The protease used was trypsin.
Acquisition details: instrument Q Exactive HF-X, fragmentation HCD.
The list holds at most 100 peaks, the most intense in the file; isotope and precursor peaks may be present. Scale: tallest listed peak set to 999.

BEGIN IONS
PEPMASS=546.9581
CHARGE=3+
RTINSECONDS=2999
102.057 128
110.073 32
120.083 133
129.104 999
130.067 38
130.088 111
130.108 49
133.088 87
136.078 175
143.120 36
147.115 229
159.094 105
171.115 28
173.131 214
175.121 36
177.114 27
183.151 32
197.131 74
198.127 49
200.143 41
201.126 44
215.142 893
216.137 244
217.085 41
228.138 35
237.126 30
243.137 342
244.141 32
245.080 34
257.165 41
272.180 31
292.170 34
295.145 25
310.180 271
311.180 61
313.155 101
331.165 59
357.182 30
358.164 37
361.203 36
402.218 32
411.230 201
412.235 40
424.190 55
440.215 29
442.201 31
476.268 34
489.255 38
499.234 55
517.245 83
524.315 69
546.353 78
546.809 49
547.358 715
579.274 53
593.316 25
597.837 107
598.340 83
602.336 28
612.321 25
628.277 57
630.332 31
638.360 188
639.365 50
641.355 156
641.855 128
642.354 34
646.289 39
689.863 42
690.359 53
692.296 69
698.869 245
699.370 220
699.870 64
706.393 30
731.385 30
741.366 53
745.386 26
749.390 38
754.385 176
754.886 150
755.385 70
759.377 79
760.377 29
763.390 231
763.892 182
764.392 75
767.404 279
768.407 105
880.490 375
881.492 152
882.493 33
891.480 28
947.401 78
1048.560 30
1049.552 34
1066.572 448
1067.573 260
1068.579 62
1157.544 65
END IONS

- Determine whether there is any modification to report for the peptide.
  No, none to report.

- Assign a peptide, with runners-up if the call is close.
  - LEDSKWLENLTYK 0.99

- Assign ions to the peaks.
  102.057 is imm. E, 129.104 is y(1)-H2O+, 130.088 is y(1)-NH3+, 130.108 is y(1)-H2O+ iso1, 136.078 is imm. Y, 147.115 is y(1)+, 159.094 is imm. W, 198.127 is int(SK-H2O), 200.143 is int(NL-CO), 215.142 is a(2)+, 216.137 is int(SK), 217.085 is int(ED-CO), 228.138 is int(NL), 243.137 is b(2)+, 244.141 is b(2)+ iso1, 245.080 is int(ED), 292.170 is y(2)-H2O+, 310.180 is y(2)+, 313.155 is int(DSK-H2O), 331.165 is int(DSK), 357.182 is int(LEN), 358.164 is b(3)+, 402.218 is int(SKW), 411.230 is y(3)+, 412.235 is y(3)+ iso1, 517.245 is int(DSKW), 524.315 is y(4)+, 597.837 is y(9)++, 598.340 is y(9)++ iso1, 638.360 is y(5)+, 639.365 is y(5)+ iso1, 641.355 is y(10)++, 641.855 is y(10)++ iso1, 642.354 is y(10)++ iso2, 689.863 is y(11)-H2O++, 690.359 is y(11)-NH3++, 698.869 is y(11)++, 699.370 is y(11)++ iso1, 699.870 is y(11)++ iso2, 731.385 is a(6)+, 741.366 is b(6)-H2O+, 749.390 is y(6)-H2O+, 754.385 is y(12)-H2O++, 754.886 is y(12)-H2O++ iso1, 755.385 is y(12)-H2O++ iso2, 759.377 is b(6)+, 760.377 is b(6)+ iso1, 763.390 is y(12)++, 763.892 is y(12)++ iso1, 764.392 is y(12)++ iso2, 767.404 is y(6)+, 768.407 is y(6)+ iso1, 880.490 is y(7)+, 881.492 is y(7)+ iso1, 882.493 is y(7)+ iso2, 1048.560 is y(8)-H2O+, 1049.552 is y(8)-NH3+, 1066.572 is y(8)+, 1067.573 is y(8)+ iso1, 1068.579 is y(8)+ iso2